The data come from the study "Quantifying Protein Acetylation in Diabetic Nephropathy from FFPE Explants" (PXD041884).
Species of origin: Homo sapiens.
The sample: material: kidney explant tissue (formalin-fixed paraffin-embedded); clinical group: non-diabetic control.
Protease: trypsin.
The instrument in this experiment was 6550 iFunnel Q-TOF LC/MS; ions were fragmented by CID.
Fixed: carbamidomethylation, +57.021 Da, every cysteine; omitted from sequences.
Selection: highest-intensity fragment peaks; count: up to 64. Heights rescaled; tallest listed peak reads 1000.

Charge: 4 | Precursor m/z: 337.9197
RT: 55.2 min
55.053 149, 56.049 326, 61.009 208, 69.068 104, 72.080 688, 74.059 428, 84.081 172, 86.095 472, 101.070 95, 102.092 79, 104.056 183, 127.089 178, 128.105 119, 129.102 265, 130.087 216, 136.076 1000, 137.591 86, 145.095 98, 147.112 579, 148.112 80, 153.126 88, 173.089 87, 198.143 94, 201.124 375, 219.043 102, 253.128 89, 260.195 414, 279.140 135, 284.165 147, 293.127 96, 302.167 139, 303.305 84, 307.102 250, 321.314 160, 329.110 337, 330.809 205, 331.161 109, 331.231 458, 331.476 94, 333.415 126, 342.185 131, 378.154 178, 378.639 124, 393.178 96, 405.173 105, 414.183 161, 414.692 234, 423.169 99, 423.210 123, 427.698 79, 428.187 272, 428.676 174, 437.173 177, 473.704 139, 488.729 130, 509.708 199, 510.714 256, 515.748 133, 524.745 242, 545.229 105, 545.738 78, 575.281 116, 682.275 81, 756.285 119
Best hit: TVTAMDVVYALK and a calcium ion in place of two protons (+37.947 Da), position not fixed by the fragments
P(correct): 90%
Protein: Histone H4 (H4C1, P62805)
Residues: 81-92
Peak identities: {"Imm-Y": 136.08, "Imm-V": 72.08, "y1": 147.11, "Imm-L/I": 86.10, "y3": 331.23, "y1^2+": 74.06, "y2": 260.20, "b2": 201.12, "y1-H2O": 129.10, "y7-NH3^2+": 414.69, "y1-NH3": 130.09, "Imm-K-NH3": 84.08, "b3-H2O": 284.17, "b3": 302.17, "y8^2+": 488.73, "p-H2O^4+": 333.42, "y7^2+": 423.21, "b7": 756.29, "int. TA-CO": 145.10, "int. TA": 173.09}